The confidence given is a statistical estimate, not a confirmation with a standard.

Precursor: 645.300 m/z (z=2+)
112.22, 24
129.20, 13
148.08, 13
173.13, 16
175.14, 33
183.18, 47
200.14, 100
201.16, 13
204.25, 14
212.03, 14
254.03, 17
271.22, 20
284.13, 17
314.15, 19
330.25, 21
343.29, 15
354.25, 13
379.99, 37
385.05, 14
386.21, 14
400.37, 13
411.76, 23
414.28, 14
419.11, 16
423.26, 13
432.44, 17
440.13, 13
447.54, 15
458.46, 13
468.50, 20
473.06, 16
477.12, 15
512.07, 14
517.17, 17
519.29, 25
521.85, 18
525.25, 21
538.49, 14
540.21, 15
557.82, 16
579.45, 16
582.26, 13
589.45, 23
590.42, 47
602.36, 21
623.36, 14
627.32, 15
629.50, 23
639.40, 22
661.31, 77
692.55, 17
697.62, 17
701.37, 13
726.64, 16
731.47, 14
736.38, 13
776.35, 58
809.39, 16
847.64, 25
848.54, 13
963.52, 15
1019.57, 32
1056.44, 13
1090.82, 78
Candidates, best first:
- AQAGDADAAAAMAR 0.99
Modifications: none
Chemical formula: C50H84N18O20S
Calculated monoisotopic mass: 1288.5830 Da
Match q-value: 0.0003
Protein: ROK family protein (Mchl_2600, B7L2F5)
Organism: Methylorubrum extorquens
Precursor neutral mass: 1288.585 Da
Order taken from the database: A1-Q2, G4-D5, A10-A13
Fragment annotation: 200.14 b2, 1090.82 y12, 661.31 y7, 776.35 y8, 183.18 b2-NH3, 590.42 y6, 379.99 y8-H2O++, 175.14 y1, 1019.57 y11, 847.64 y9, 519.29 y5, 629.50 b7, 271.22 b3, 848.54 y9 isotope

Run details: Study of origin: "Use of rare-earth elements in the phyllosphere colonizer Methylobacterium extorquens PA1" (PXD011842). Species sampled: Methylorubrum extorquens PA1. Sample conditions: strain: PA1; material: bacterial cells. Proteolysis was carried out with trypsin. The peptide ions were fragmented by HCD; the mass spectrometer was Orbitrap Fusion. Expect fragment mass errors of up to 0.5 m/z.